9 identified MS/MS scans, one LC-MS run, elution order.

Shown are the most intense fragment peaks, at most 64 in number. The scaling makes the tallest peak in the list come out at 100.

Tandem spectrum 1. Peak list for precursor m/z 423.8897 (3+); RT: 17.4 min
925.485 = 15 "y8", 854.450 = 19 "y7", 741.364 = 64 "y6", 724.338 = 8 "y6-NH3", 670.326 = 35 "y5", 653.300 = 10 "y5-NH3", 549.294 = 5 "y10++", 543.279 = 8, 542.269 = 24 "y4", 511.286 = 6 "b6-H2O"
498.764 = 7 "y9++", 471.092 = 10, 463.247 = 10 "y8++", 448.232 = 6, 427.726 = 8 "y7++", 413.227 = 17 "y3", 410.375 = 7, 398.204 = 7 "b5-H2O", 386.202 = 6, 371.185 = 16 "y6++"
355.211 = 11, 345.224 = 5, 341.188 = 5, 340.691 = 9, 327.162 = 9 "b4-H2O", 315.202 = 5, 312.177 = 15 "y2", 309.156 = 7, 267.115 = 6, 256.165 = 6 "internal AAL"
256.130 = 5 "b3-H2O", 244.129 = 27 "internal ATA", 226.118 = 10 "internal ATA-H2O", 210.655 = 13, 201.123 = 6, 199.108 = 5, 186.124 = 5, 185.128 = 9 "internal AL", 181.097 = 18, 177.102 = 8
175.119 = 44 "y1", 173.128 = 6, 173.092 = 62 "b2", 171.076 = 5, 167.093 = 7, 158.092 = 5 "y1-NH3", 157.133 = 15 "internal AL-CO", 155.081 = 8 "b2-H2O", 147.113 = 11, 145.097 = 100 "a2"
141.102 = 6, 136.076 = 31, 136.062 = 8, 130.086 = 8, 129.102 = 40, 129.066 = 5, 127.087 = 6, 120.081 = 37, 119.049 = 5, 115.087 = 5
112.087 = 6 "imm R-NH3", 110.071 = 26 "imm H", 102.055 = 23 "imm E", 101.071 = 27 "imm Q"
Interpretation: TATAALAQETHR (firm)
Mods: none | Calculated mass: 1268.6473 Da | Organism: Toxoplasma gondii | Order not fixed by the main ion series: T1-A2

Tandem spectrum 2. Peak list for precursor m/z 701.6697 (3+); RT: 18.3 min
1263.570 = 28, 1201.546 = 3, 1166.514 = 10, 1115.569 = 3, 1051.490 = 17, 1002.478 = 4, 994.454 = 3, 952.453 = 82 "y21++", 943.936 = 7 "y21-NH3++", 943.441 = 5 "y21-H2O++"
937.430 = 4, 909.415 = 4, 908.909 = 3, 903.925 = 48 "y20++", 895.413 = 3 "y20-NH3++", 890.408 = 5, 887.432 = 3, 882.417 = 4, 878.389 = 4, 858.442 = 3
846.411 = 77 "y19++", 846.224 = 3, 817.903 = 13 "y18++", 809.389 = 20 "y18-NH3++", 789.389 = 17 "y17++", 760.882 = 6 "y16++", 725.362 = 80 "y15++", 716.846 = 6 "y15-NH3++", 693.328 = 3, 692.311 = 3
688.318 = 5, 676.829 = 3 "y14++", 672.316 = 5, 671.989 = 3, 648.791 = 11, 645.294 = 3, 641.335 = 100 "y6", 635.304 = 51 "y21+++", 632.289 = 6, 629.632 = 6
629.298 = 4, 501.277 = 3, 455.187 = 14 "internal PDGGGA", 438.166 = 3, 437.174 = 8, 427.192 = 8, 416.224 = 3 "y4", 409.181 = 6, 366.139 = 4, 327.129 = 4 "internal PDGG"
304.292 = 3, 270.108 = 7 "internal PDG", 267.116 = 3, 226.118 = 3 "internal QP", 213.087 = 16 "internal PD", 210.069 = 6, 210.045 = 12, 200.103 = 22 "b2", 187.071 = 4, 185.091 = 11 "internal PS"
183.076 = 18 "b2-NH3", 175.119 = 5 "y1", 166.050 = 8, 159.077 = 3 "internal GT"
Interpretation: AQPDGGGAPGTAGGPRDPQPSGR (firm)
Mods: none | Calculated mass: 2101.9889 Da | Organism: Toxoplasma gondii | Order not fixed by the main ion series: A1-Q2, G10-D17, P18-Q19, P20-G22

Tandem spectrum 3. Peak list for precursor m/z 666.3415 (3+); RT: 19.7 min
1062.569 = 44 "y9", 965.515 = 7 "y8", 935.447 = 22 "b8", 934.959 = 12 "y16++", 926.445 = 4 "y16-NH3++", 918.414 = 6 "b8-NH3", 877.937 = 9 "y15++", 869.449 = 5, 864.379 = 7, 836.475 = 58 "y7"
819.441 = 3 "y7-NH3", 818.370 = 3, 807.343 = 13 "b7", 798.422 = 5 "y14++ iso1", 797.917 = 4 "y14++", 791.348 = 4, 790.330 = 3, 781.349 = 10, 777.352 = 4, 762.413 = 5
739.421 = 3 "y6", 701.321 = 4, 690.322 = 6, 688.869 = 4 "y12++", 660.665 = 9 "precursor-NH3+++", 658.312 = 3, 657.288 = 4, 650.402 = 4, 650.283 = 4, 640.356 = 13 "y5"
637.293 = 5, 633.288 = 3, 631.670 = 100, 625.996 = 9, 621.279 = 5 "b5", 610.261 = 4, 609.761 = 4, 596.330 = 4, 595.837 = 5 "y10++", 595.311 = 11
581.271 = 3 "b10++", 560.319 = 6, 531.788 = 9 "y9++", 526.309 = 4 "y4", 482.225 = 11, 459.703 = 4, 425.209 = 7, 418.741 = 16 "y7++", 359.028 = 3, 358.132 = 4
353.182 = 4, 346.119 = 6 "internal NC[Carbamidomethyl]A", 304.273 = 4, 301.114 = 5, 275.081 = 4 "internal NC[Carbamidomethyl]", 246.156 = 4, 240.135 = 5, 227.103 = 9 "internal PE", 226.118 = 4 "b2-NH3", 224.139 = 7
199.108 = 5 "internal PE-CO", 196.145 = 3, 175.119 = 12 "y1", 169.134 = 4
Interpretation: KNC[Carbamidomethyl]AFGEKPEPVNTHLR (firm)
Mods: carbamidomethylation on C3 | Calculated mass: 1995.9949 Da | Organism: Toxoplasma gondii | Order not fixed by the main ion series: A4-F5, G6-E7, T14-L16

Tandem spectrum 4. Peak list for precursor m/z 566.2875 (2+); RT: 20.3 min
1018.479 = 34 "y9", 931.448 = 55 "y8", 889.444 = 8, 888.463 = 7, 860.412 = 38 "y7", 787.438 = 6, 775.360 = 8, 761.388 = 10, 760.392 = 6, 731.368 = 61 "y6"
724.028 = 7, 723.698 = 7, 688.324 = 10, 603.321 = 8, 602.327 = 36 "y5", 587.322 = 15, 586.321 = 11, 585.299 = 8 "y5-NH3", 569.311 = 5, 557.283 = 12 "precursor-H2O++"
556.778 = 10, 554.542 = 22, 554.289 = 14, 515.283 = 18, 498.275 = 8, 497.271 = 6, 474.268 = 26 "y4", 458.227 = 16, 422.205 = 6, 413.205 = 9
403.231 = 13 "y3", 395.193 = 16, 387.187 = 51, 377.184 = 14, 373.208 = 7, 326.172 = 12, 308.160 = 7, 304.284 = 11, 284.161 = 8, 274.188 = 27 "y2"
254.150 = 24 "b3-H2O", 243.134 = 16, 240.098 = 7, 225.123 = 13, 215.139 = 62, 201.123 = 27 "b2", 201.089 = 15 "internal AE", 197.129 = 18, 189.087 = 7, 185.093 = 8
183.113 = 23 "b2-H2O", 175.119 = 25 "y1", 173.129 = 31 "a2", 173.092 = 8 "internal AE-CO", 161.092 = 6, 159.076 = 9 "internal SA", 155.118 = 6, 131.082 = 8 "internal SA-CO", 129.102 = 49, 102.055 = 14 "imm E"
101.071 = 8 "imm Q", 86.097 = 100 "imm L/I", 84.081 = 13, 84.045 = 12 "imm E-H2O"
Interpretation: LSAEEQAEVR (firm)
Mods: none | Calculated mass: 1130.5568 Da | Organism: Toxoplasma gondii | Order not fixed by the main ion series: none

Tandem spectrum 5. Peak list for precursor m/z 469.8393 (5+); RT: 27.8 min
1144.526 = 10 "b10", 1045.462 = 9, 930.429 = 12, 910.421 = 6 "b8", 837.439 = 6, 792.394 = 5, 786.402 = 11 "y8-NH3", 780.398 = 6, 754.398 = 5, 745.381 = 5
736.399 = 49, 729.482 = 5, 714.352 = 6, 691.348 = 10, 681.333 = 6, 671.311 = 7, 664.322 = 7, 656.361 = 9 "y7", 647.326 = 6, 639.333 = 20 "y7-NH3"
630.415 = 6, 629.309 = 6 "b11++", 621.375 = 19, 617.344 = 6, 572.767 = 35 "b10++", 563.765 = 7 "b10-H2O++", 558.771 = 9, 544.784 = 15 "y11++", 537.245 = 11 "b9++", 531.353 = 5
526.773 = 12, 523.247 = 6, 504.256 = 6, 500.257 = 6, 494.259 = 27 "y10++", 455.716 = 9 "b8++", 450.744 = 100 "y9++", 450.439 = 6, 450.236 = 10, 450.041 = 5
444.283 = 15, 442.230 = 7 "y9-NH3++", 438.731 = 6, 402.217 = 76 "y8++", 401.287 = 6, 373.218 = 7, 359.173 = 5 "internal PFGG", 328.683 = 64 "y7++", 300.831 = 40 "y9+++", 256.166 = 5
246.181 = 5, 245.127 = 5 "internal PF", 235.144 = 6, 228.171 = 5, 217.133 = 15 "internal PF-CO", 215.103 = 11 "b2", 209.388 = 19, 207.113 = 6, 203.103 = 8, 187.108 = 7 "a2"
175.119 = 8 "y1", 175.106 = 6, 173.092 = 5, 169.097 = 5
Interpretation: VDSEKHVDYAITSPFGGGRPGR (good)
Mods: none | Calculated mass: 2344.1560 Da | Organism: Toxoplasma gondii | Order not fixed by the main ion series: V1-D2, S3-D8, G16-G21

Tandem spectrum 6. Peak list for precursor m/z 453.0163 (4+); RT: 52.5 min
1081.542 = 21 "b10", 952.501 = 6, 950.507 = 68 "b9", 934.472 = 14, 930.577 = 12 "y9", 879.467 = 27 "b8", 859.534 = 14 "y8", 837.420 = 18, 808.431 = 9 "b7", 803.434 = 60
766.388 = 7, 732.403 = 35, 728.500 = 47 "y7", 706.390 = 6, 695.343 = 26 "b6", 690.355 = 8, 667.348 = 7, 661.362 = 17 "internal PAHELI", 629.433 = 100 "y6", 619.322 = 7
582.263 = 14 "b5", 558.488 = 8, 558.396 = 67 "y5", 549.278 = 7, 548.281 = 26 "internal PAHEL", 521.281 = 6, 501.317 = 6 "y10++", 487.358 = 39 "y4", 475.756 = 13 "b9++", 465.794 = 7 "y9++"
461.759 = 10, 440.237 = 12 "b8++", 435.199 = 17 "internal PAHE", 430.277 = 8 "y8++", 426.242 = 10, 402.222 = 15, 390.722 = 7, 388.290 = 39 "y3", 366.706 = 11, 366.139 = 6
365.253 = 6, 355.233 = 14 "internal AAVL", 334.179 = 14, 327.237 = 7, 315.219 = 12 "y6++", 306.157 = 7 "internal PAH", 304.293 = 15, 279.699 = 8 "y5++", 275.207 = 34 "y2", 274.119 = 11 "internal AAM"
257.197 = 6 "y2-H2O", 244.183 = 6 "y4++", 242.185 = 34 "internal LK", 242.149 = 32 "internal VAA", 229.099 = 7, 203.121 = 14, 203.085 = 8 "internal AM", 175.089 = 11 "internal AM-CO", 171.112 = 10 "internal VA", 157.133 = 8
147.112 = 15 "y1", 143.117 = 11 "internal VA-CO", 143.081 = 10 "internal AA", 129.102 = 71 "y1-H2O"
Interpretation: FPAHELIAAMVAAVLKK (firm)
Mods: none | Calculated mass: 1808.0382 Da | Organism: Toxoplasma gondii | Order not fixed by the main ion series: F1-E5

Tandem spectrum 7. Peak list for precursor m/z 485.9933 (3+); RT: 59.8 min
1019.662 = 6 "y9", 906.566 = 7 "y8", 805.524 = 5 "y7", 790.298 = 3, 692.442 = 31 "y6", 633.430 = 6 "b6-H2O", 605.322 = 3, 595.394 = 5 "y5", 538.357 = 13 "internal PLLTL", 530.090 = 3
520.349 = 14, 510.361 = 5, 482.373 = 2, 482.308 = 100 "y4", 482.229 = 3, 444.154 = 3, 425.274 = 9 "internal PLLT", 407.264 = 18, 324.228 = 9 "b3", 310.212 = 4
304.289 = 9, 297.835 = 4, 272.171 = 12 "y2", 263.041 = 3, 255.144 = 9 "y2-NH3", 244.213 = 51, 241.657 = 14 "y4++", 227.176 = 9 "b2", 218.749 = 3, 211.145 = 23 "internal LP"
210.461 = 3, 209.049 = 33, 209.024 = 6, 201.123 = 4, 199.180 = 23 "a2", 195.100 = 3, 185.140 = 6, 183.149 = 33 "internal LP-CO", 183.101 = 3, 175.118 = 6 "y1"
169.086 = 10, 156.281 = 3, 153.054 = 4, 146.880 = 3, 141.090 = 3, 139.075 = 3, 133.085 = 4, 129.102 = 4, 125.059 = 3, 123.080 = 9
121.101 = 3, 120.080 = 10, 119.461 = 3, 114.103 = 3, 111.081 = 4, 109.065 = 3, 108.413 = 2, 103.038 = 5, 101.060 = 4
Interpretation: LLPLLTLPIPLPR (firm)
Mods: none | Calculated mass: 1454.9589 Da | Organism: Toxoplasma gondii | Order not fixed by the main ion series: P10-L11

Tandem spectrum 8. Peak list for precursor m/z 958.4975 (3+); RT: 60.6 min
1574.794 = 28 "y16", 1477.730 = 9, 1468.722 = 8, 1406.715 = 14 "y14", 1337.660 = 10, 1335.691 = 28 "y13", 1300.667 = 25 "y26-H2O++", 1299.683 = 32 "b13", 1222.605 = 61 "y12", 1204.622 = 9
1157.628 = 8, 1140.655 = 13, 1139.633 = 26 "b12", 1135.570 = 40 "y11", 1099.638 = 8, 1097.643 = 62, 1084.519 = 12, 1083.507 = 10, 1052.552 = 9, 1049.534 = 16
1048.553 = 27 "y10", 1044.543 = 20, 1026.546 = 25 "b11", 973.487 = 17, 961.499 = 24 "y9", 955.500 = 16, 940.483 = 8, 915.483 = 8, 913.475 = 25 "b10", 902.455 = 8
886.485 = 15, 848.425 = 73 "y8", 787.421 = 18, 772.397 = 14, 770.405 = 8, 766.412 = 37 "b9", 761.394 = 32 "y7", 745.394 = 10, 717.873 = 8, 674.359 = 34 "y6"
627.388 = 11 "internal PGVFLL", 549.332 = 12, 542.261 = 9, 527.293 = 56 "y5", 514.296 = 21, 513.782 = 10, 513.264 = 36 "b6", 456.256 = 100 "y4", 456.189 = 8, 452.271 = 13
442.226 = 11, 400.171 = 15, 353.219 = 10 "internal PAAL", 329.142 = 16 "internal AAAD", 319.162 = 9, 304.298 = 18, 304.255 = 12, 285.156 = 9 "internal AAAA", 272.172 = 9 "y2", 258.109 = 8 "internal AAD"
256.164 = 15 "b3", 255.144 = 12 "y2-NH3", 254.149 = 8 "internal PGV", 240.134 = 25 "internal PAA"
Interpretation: IAAAADPGVFLLC[Carbamidomethyl]PAALSSSLSSFAPSPR (firm)
Mods: carbamidomethylation on C13 | Calculated mass: 2872.4793 Da | Organism: Toxoplasma gondii | Order not fixed by the main ion series: I1-A3, A4-D6, P7-V9, P14-A15, P26-S27, P28-R29

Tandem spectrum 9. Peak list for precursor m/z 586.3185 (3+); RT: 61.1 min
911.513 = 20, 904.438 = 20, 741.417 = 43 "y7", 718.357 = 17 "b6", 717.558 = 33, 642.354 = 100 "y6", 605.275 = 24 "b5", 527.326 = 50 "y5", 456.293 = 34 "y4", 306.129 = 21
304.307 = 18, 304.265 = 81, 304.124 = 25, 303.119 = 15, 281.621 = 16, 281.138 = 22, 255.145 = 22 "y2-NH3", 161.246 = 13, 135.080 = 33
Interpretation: SPC[Carbamidomethyl]FLLQGLVDALAPR (good)
Mods: carbamidomethylation on C3 | Calculated mass: 1755.9342 Da | Organism: Toxoplasma gondii | Order not fixed by the main ion series: S1-L5, Q7-L9, L13-R16

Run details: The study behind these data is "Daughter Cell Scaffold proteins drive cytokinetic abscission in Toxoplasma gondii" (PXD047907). The biological material was derived from Toxoplasma gondii GT1. Digestion protease: trypsin. The spectra were recorded on Q Exactive.